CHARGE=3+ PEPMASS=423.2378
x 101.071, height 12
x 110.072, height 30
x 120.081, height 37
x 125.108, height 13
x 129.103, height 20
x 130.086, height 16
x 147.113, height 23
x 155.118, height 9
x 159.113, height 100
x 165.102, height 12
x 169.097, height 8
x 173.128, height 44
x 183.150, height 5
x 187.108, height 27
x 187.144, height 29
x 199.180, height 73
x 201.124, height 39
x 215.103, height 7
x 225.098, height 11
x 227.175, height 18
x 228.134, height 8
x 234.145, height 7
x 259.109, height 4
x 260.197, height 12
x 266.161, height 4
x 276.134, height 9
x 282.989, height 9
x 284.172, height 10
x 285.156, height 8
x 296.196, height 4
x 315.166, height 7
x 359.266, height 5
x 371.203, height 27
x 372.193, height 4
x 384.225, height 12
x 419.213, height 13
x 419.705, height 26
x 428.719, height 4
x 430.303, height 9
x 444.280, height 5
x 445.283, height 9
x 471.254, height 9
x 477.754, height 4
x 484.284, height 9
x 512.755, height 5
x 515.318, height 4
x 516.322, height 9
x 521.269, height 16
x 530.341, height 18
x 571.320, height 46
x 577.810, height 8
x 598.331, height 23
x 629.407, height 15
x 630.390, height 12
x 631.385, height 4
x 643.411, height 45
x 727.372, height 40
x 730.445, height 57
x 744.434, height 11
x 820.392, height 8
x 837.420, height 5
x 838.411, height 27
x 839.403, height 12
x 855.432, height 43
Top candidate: ILSVQENISHK 0.65; else LLSVQENISHK 0.35
The sequence fits with Ile and with Leu.
Measured neutral mass: 1266.692 Da
Matched peaks (best match):
| m/z | ion |
|---|---|
| 101.071 | imm Q |
| 110.072 | imm H |
| 129.103 | y1-H2O |
| 130.086 | y1-NH3 |
| 147.113 | y1 |
| 199.180 | a2 |
| 227.175 | b2 |
| 266.161 | y2-H2O |
| 284.172 | y2 |
| 296.196 | b3-H2O |
| 315.166 | internal SVQ |
| 371.203 | y3 |
| 419.213 | y7-H2O++ |
| 419.705 | y7-NH3++ |
| 477.754 | y8++ |
| 484.284 | y4 |
| 512.755 | y9-NH3++ |
| 521.269 | y9++ |
| 577.810 | y10++ |
| 598.331 | y5 |
| 727.372 | y6 |
| 837.420 | y7-H2O |
| 838.411 | y7-NH3 |
| 855.432 | y7 |

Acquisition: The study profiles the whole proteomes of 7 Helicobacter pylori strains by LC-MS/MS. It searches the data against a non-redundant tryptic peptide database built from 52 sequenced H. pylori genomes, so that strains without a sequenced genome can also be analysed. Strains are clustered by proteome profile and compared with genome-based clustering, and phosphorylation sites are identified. The sample: organism: Helicobacter pylori. Digest: trypsin.